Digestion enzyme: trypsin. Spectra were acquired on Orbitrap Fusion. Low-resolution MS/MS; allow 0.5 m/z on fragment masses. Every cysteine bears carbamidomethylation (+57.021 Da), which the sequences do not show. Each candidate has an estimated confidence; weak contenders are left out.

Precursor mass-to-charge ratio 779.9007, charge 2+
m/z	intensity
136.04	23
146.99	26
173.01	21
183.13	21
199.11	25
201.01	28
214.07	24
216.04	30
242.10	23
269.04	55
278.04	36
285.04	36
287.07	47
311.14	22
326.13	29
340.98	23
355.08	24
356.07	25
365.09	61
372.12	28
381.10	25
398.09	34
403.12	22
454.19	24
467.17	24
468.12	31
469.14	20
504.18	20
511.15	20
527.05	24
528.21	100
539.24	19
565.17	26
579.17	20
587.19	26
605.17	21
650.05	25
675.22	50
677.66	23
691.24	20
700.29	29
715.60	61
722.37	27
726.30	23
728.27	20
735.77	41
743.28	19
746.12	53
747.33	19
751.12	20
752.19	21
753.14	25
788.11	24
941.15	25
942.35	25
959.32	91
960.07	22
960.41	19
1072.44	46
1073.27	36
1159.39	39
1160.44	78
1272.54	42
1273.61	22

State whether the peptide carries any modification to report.
No, none.

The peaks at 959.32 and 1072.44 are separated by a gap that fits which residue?
Gap of 113.12 observed, consistent with residue mass 113.08 for leucine or isoleucine (L/I).

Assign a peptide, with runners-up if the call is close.
ASQLSLGNIFYSMK
Est. probability: 99%
Lower-ranked matches: none

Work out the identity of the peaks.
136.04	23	immonium Y
146.99	26	y1
173.01	21	unassigned
183.13	21	unassigned
199.11	25	unassigned
201.01	28	unassigned
214.07	24	unassigned
216.04	30	unassigned
242.10	23	unassigned
269.04	55	b3-H2O
278.04	36	y2
285.04	36	unassigned
287.07	47	b3
311.14	22	unassigned
326.13	29	unassigned
340.98	23	unassigned
355.08	24	unassigned
356.07	25	unassigned
365.09	61	y3
372.12	28	a4
381.10	25	unassigned
398.09	34	unassigned
403.12	22	unassigned
454.19	24	unassigned
467.17	24	unassigned
468.12	31	unassigned
469.14	20	unassigned
504.18	20	unassigned
511.15	20	y4-NH3
527.05	24	unassigned
528.21	100	y4
539.24	19	unassigned
565.17	26	unassigned
579.17	20	unassigned
587.19	26	unassigned
605.17	21	unassigned
650.05	25	unassigned
675.22	50	y5
677.66	23	unassigned
691.24	20	unassigned
700.29	29	unassigned
715.60	61	unassigned
722.37	27	unassigned
726.30	23	unassigned
728.27	20	unassigned
735.77	41	unassigned
743.28	19	a8
746.12	53	unassigned
747.33	19	unassigned
751.12	20	unassigned
752.19	21	unassigned
753.14	25	unassigned
788.11	24	unassigned
941.15	25	unassigned
942.35	25	unassigned
959.32	91	y8
960.07	22	unassigned
960.41	19	unassigned
1072.44	46	y9
1073.27	36	y9 isotope
1159.39	39	y10
1160.44	78	unassigned
1272.54	42	y11
1273.61	22	y11 isotope

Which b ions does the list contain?
b3.